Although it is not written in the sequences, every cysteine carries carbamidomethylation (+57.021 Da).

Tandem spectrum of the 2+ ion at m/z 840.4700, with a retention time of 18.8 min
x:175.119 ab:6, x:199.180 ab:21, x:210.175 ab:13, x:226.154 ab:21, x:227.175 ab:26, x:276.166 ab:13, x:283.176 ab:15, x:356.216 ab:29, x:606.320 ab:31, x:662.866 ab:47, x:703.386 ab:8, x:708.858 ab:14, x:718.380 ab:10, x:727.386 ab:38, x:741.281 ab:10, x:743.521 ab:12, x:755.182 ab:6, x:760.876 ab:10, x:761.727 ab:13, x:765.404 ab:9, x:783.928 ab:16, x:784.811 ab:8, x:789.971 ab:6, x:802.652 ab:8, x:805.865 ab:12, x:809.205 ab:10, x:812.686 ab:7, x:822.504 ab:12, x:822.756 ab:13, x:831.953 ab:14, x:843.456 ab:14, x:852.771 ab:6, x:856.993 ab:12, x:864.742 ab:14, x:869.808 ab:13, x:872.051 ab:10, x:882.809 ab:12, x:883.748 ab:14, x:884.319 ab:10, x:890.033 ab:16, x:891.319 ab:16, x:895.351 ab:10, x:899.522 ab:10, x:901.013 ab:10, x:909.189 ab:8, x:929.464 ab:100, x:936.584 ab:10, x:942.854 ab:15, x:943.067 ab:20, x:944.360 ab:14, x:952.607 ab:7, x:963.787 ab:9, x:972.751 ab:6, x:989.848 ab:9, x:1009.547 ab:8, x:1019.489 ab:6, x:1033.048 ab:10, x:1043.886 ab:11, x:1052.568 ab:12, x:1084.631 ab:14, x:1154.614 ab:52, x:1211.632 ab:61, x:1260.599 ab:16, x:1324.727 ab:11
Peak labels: 175.119 y1 +R, 276.166 y2 +T, 703.386 y6, 929.464 y8 +PE, 1154.614 y10 +PK, 1211.632 y11 +G, 606.320 y11++, 1324.727 y12 +L, 662.866 y12++, 727.386 y13++ +E, 783.928 y14++ +L, 227.175 b2 +LL, 356.216 b3 +E, 718.380 y13-H2O++, 199.180 a2, 831.953 p-NH3++, 226.154 internal-PK, 283.176 internal-GPK
Ranking: {"LLELGPKPEVAQQ(+0.98)TR": 0.60, "LLELGPKPEVAQ(+0.98)QTR": 0.35}
These differ only in where the modification sits.
Protein match: Coatomer subunit alpha (COPA, P53621)
Residues: 1128-1142

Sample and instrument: Taxon: Homo sapiens. Peptides were generated by digestion with trypsin. How were the ions fragmented? By HCD.